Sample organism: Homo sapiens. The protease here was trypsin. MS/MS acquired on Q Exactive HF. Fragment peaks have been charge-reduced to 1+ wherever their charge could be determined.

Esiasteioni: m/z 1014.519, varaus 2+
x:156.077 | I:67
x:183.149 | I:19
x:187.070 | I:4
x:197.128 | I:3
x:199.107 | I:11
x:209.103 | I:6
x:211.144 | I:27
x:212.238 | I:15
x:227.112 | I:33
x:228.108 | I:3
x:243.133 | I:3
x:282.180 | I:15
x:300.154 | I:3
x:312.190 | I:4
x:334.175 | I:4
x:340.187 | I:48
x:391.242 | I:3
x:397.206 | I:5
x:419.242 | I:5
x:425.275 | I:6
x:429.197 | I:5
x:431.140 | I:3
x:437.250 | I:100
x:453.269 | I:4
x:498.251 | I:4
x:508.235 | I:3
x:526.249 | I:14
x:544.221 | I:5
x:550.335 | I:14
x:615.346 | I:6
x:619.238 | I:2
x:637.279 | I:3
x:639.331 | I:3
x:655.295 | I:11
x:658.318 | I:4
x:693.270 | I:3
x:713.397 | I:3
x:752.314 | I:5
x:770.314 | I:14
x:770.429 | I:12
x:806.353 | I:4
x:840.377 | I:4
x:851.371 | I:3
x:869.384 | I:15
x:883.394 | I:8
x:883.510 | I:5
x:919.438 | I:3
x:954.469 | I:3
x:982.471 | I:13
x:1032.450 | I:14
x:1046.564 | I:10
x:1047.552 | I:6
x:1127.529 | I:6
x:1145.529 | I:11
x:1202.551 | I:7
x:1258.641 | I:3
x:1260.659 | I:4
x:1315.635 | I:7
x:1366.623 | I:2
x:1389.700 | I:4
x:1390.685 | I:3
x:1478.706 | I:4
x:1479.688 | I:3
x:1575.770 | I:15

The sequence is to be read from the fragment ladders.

The precursor at m/z 1014.519 with charge 2+ has a neutral mass of 2027.023 Da.

We read the y series from the C-terminus, starting from water plus a proton (19.018):
y1 156.077: +137.059 = H
y2 227.112: +71.035 = A
y4 437.250: +210.138 = a mass that would fit L/I + P
y5 550.335: +113.085 = L/I
y6 713.397: +163.062 = Y
y7 770.429: +57.032 = G
y8 883.510: +113.081 = L/I
y9 1046.564: +163.054 = Y
y11 1260.659: +214.095 = a mass that would fit D + V
y12 1389.700: +129.041 = E
y(n) 1575.770: +186.070 = a mass that would fit W, or A + D, or E + G
MH+ minus the last y ion: 452.26 = an unassigned stretch

With a proton (1.007) as the starting point, the b ladder from the N-terminus reads:
b2 211.144: +210.137 = a mass that would fit L/I + P
b3 340.187: +129.043 = E
b4 453.269: +113.082 = L/I
b(n) 639.331: +186.062 = a mass that would fit W, or A + D, or E + G
b(n) 883.394: +244.063 = a mass that would fit D + E
b(n) 982.471: +99.077 = V
b(n) 1145.529: +163.058 = Y
b(n) 1315.635: +170.106 = a mass that would fit A + V, or G + L/I
b(n) 1478.706: +163.071 = Y

Between the cleavages of b 883.394 and y 1260.659, by the precursor mass: 115.02 = D

Partial sequence: {210.137}EL{186.062}EDVYLGYL{210.138}AH. Leu and Ile weigh the same, so both are written L.

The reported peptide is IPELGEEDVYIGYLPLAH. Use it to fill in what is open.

210.137: IP, 210.137 by calculation
186.062: GE, 186.064 by calculation
210.138: PL, 210.137 by calculation
Peptide mass: 2027.025 Da (calculated).

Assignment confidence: 99%
Assigned peaks: 156.077 = y1, 227.112 = y2, 437.250 = y4, 550.335 = y5, 713.397 = y6, 770.429 = y7, 883.510 = y8, 1046.564 = y9, 1260.659 = y11, 1389.700 = y12, 1575.770 = y14, 211.144 = b2, 340.187 = b3, 453.269 = b4, 639.331 = b6, 883.394 = b8, 982.471 = b9, 1145.529 = b10, 1315.635 = b12, 1478.706 = b13, 209.103 = y2-H2O, 419.242 = y4-H2O, 1127.529 = b10-H2O, 183.149 = a2, 312.190 = a3, 425.275 = a4, 187.070 = GE internal, 243.133 = EL internal, 282.180 = PLA internal, 300.154 = ELG internal, 334.175 = YIG internal, 397.206 = PELG internal, 429.197 = ELGE internal, 431.140 = GEED internal, 526.249 = PELGE internal, 655.295 = PELGEE internal